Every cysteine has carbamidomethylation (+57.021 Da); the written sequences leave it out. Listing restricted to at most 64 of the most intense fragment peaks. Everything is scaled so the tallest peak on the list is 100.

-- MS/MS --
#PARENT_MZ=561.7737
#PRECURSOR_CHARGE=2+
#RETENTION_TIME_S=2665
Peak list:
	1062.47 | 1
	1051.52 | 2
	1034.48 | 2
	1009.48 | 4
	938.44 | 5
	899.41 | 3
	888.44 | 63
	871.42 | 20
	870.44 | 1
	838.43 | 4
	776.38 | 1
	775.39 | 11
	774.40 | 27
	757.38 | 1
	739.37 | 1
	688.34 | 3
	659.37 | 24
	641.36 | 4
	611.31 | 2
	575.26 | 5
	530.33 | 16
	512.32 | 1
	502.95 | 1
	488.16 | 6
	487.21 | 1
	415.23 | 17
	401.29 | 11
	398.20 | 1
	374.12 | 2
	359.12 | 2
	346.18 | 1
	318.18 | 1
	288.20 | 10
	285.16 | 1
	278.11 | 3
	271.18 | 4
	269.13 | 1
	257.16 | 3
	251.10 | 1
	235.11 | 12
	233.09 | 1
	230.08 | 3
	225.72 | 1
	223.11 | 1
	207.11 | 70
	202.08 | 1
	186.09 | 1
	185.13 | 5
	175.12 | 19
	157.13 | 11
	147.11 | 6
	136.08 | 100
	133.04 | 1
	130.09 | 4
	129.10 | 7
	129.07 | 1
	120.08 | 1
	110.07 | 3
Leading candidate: AYNDEEIIR
Certainty: secure
Modified residues: none
Mass error: -2.2 ppm
Intensity explained: 78%
Backbone bonds with an ion: 8 of 8
Protein: Annexin (AN35, A0A3Q7G528)
Residues the ladder does not order: none
Identified fragments:
m/z 136.08: Imm-Y
m/z 175.12: y1+
m/z 202.08: internal ND-CO
m/z 207.11: a2+
m/z 230.08: internal ND
m/z 235.11: b2+
m/z 271.18: y2-NH3+
m/z 278.11: internal YN
m/z 288.20: y2+
m/z 359.12: internal NDE
m/z 374.12: internal DEE
m/z 401.29: y3+
m/z 487.21: internal DEEI
m/z 488.16: internal NDEE
m/z 512.32: y4-H2O+
m/z 530.33: y4+
m/z 641.36: y5-H2O+
m/z 659.37: y5+
m/z 757.38: y6-NH3+
m/z 774.40: y6+
m/z 870.44: y7-H2O+
m/z 871.42: y7-NH3+
m/z 888.44: y7+
m/z 1034.48: y8-NH3+
m/z 1051.52: y8+

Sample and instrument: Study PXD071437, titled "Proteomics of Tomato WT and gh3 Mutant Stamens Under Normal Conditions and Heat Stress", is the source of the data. The sample was obtained from Solanum lycopersicum. The protein sample was treated with trypsin for digestion. What were the spectra measured on? Q Exactive.